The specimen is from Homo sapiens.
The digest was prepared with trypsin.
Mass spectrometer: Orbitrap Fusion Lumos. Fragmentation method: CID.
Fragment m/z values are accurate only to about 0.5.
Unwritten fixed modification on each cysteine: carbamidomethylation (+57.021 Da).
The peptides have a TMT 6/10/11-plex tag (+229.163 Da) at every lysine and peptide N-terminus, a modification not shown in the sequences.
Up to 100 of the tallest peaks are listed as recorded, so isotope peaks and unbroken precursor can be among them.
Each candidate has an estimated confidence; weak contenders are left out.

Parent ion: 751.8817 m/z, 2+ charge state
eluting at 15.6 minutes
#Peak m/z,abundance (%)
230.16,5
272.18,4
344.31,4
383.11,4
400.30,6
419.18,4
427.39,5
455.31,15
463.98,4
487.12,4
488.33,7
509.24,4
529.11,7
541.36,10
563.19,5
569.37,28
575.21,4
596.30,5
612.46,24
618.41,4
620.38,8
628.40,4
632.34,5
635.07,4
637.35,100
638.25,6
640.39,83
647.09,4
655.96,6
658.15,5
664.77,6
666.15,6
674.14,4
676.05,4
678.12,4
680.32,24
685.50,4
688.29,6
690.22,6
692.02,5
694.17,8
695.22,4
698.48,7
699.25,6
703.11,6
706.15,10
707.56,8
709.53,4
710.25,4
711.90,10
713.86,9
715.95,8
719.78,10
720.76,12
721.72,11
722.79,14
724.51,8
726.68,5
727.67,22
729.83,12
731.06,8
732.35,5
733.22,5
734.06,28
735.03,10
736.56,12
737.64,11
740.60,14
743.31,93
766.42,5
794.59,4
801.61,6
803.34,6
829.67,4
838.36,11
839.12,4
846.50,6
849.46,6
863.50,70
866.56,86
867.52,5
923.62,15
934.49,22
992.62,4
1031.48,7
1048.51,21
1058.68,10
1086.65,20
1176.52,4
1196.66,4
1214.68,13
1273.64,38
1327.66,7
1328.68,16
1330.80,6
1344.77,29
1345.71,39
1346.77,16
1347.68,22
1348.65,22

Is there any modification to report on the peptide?
No modification to report.

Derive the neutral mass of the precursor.
1501.749 Da, the result of (m/z minus 1.00728) times 2.

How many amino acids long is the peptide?
Length: 11 residues.

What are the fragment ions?
272.18	y2-NH3
400.30	y3-NH3
427.39	a2
455.31	b2
541.36	a3
569.37	b3
612.46	a4
620.38	y5-NH3
637.35	y5
638.25	y5 13C
640.39	b4
743.31	parent-H2O²⁺
766.42	y6
846.50	y7-NH3
849.46	b6-NH3
863.50	y7
866.56	b6
867.52	b6 13C
923.62	b7
934.49	y8
1031.48	y9-NH3
1048.51	y9
1086.65	b8
1176.52	y10
1196.66	b9-H2O
1214.68	b9
1328.68	b10

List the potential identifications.
PQNAPEGYQNR
Posterior probability: 0.99